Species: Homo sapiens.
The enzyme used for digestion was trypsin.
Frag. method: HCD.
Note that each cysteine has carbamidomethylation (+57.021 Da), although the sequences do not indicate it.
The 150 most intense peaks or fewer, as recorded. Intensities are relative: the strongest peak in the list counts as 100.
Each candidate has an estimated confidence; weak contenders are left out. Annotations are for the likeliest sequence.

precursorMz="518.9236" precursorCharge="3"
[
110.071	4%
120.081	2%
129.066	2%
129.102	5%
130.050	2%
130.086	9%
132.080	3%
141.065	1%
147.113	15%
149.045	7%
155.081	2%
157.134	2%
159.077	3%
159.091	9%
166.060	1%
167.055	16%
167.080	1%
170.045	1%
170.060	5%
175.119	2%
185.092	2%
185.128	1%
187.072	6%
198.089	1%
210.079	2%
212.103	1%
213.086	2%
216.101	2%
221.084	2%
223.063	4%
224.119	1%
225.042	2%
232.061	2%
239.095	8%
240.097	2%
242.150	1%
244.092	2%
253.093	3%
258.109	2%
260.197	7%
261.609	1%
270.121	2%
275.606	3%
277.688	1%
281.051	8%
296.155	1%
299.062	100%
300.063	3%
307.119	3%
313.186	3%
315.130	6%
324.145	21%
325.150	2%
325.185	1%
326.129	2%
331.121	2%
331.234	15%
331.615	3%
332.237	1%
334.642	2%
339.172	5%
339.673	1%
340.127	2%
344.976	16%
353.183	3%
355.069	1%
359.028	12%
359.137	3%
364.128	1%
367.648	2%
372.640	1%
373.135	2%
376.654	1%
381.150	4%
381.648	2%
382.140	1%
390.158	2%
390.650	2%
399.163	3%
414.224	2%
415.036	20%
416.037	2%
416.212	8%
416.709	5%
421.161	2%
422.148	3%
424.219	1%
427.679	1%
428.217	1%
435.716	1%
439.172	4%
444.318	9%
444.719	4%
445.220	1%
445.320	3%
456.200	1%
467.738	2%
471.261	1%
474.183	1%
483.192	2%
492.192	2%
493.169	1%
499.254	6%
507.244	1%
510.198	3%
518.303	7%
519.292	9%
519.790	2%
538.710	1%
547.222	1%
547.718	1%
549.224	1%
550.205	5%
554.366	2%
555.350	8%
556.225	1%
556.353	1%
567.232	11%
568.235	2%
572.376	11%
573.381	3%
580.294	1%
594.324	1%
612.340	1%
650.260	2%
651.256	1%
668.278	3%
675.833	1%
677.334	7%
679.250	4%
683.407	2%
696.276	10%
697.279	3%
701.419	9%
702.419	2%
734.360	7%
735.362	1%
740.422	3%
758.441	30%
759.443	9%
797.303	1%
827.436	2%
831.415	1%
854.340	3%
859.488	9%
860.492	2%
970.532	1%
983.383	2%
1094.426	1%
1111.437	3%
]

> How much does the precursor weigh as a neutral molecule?
It is 1553.749 Da, since (m/z − 1.00728) × 3 gives that value.

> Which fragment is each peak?
147.11: y1 +K; 260.20: y2 +I; 331.23: y3 +A; 444.32: y4 +I; 572.38: y5 +Q; 701.42: y6 +E; 758.44: y7 +G; 859.49: y8 +T; 324.15: b2 +WH; 439.17: b3 +N(deam); 567.23: b4 +Q; 696.28: b5 +E; 399.16: b6++ +T; 854.34: b7 +G; 427.68: b7++; 983.38: b8 +E; 492.19: b8++; 1111.44: b9 +Q; 556.23: b9++; 129.10: y1-H2O; 130.09: y1-NH3; 555.35: y5-NH3; 683.41: y6-H2O; 675.83: y12-H2O++; 421.16: b3-H2O; 422.15: b3-NH3; 549.22: b4-H2O; 550.21: b4-NH3; 275.61: b4-NH3++; 679.25: b5-NH3; 340.13: b5-NH3++; 390.16: b6-H2O++; 390.65: b6-NH3++; 483.19: b8-H2O++; 1094.43: b9-NH3; 547.22: b9-H2O++; 668.28: a5; 313.19: internal QIA; 315.13: internal GEQ; 373.14: internal N(deam)QE; 381.15: internal HN(deam)Q; 428.22: internal GEQI; 474.18: internal N(deam)QET; 510.20: internal HN(deam)QE; 110.07: imm(H); 159.09: imm(W); 325.15: b2 iso1; 332.24: y3 iso1; 445.32: y4 iso1; 556.35: y5-NH3 iso1; 568.24: b4 iso1; 573.38: y5 iso1; 697.28: b5 iso1; 702.42: y6 iso1; 759.44: y7 iso1; 860.49: y8 iso1

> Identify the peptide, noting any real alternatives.
WHN(deam)QETGEQIAIK (prob. 95%)

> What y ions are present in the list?
y1, y2, y3, y4, y5, y6, y7 and y8.

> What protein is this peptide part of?
Inhibitor of nuclear factor kappa-B kinase subunit beta (IKBKB, O14920), residues 32 to 44.